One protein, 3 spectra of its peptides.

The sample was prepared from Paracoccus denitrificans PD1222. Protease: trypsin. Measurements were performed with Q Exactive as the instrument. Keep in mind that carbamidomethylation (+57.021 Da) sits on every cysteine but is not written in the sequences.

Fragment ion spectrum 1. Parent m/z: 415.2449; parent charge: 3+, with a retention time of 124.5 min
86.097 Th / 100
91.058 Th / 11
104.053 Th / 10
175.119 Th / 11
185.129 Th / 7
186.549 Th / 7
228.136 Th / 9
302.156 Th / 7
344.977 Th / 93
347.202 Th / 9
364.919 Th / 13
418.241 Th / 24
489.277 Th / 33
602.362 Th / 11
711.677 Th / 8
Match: GGIIGMLLAATAR, 0.99
Ion assignments:
86.097 Th / 100 imm(L/I)
91.058 Th / 11 ?
104.053 Th / 10 imm(M)
175.119 Th / 11 y1
185.129 Th / 7 internal LA
186.549 Th / 7 ?
228.136 Th / 9 b3
302.156 Th / 7 internal IGM
344.977 Th / 93 ?
347.202 Th / 9 y3
364.919 Th / 13 ?
418.241 Th / 24 y4
489.277 Th / 33 y5
602.362 Th / 11 y6
711.677 Th / 8 ?

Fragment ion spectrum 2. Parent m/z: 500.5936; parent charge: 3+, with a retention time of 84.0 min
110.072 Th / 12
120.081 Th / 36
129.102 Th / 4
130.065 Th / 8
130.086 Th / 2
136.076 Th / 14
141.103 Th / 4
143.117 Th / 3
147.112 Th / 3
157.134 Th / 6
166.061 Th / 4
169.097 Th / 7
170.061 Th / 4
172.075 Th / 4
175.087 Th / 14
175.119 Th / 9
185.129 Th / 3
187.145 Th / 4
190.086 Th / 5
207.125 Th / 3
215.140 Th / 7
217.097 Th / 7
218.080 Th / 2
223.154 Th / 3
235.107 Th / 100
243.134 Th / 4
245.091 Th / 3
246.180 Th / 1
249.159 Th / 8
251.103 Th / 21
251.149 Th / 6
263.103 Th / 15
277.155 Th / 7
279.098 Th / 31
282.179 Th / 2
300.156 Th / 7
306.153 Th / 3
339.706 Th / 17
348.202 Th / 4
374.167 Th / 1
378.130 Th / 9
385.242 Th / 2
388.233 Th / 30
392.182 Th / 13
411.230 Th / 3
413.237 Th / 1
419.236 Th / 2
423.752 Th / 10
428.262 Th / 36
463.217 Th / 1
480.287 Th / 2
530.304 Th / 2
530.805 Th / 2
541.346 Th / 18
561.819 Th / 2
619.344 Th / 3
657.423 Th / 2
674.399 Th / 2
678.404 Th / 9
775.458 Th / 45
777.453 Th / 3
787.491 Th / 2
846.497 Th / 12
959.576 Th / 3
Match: DFDYLAPHLPGVR, 0.99
Ion assignments:
110.072 Th / 12 imm(H)
120.081 Th / 36 imm(F)
129.102 Th / 4 ?
130.065 Th / 8 ?
130.086 Th / 2 ?
136.076 Th / 14 imm(Y)
141.103 Th / 4 internal AP-28
143.117 Th / 3 ?
147.112 Th / 3 ?
157.134 Th / 6 internal LA-28
166.061 Th / 4 ?
169.097 Th / 7 internal AP
170.061 Th / 4 ?
172.075 Th / 4 ?
175.087 Th / 14 ?
175.119 Th / 9 y1
185.129 Th / 3 internal LA
187.145 Th / 4 ?
190.086 Th / 5 ?
207.125 Th / 3 ?
215.140 Th / 7 ?
217.097 Th / 7 ?
218.080 Th / 2 ?
223.154 Th / 3 internal HL-28
235.107 Th / 100 a2
243.134 Th / 4 ?
245.091 Th / 3 b2-18
246.180 Th / 1 ?
249.159 Th / 8 internal YL-28
251.103 Th / 21 internal DY-28
251.149 Th / 6 internal HL
263.103 Th / 15 b2
277.155 Th / 7 internal YL
279.098 Th / 31 internal DY
282.179 Th / 2 internal LAP
300.156 Th / 7 ?
306.153 Th / 3 ?
339.706 Th / 17 y6(2+)
348.202 Th / 4 internal PHL
374.167 Th / 1 ?
378.130 Th / 9 b3
385.242 Th / 2 ?
388.233 Th / 30 y7(2+)
392.182 Th / 13 internal DYL
411.230 Th / 3 ?
413.237 Th / 1 ?
419.236 Th / 2 ?
423.752 Th / 10 y8(2+)
428.262 Th / 36 y4
463.217 Th / 1 internal DYLA
480.287 Th / 2 ?
530.304 Th / 2 ?
530.805 Th / 2 ?
541.346 Th / 18 y5
561.819 Th / 2 ?
619.344 Th / 3 y11(2+)
657.423 Th / 2 ?
674.399 Th / 2 ?
678.404 Th / 9 y6
775.458 Th / 45 y7
777.453 Th / 3 ?
787.491 Th / 2 ?
846.497 Th / 12 y8
959.576 Th / 3 y9

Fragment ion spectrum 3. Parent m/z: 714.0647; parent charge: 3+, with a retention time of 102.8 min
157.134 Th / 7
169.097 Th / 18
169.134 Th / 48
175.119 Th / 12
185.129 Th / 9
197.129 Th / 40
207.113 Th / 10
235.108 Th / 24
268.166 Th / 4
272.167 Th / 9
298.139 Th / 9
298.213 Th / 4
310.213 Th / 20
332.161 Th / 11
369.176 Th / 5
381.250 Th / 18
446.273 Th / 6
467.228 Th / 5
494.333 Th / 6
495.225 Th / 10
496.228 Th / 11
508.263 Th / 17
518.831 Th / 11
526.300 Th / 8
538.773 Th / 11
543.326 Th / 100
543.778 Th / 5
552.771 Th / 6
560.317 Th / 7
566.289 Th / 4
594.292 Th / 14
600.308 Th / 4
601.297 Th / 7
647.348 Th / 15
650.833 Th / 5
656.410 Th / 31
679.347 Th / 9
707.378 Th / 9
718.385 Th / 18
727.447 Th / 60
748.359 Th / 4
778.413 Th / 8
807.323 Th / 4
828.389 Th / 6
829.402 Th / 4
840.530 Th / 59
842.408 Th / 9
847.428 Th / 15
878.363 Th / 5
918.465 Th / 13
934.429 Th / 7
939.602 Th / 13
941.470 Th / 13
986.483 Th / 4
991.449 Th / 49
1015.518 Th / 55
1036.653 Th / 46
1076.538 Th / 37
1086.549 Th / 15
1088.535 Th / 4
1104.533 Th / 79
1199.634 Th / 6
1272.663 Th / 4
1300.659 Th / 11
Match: LAYRDEGEGLPVLALPGLTR, 0.99
Ion assignments:
157.134 Th / 7 a2
169.097 Th / 18 ?
169.134 Th / 48 internal PV-28
175.119 Th / 12 y1
185.129 Th / 9 b2
197.129 Th / 40 internal PV
207.113 Th / 10 ?
235.108 Th / 24 ?
268.166 Th / 4 internal GLP
272.167 Th / 9 y5(2+)
298.139 Th / 9 ?
298.213 Th / 4 internal LAL
310.213 Th / 20 internal LPV
332.161 Th / 11 ?
369.176 Th / 5 ?
381.250 Th / 18 internal PVLA
446.273 Th / 6 y4
467.228 Th / 5 ?
494.333 Th / 6 internal PVLAL
495.225 Th / 10 ?
496.228 Th / 11 b9(2+)
508.263 Th / 17 ?
518.831 Th / 11 y10(2+)
526.300 Th / 8 y5-17
538.773 Th / 11 ?
543.326 Th / 100 y5
543.778 Th / 5 ?
552.771 Th / 6 b10(2+)
560.317 Th / 7 ?
566.289 Th / 4 ?
594.292 Th / 14 ?
600.308 Th / 4 ?
601.297 Th / 7 b11(2+)
647.348 Th / 15 ?
650.833 Th / 5 b12(2+)
656.410 Th / 31 y6
679.347 Th / 9 ?
707.378 Th / 9 b13(2+)
718.385 Th / 18 ?
727.447 Th / 60 y7
748.359 Th / 4 b6
778.413 Th / 8 ?
807.323 Th / 4 ?
828.389 Th / 6 ?
829.402 Th / 4 ?
840.530 Th / 59 y8
842.408 Th / 9 ?
847.428 Th / 15 ?
878.363 Th / 5 ?
918.465 Th / 13 ?
934.429 Th / 7 b8
939.602 Th / 13 y9
941.470 Th / 13 ?
986.483 Th / 4 ?
991.449 Th / 49 b9
1015.518 Th / 55 ?
1036.653 Th / 46 y10
1076.538 Th / 37 a10
1086.549 Th / 15 ?
1088.535 Th / 4 ?
1104.533 Th / 79 b10
1199.634 Th / 6 ?
1272.663 Th / 4 a12
1300.659 Th / 11 b12
Probably co-isolated: YALPAYYVIAPAEASSNLAR, 3+, precursor 714.04. Ions: 235.108 -> b2; 560.317 -> y5; 647.348 -> y6; 679.347 -> b6; 718.385 -> y7; 842.408 -> b7; 847.428 -> y8; 918.465 -> y9; 1015.518 -> y10; 1086.549 -> y11; 1199.634 -> y12

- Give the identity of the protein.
  Hydrolase or acyltransferase (Pden_1652, A1B2K5).

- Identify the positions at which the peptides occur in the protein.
  LAYRDEGEGLPVLALPGLTR (14-33), DFDYLAPHLPGVR (37-49), GGIIGMLLAATAR (98-110).

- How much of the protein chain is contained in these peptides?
  Sequence coverage: 46/275 residues, 17%.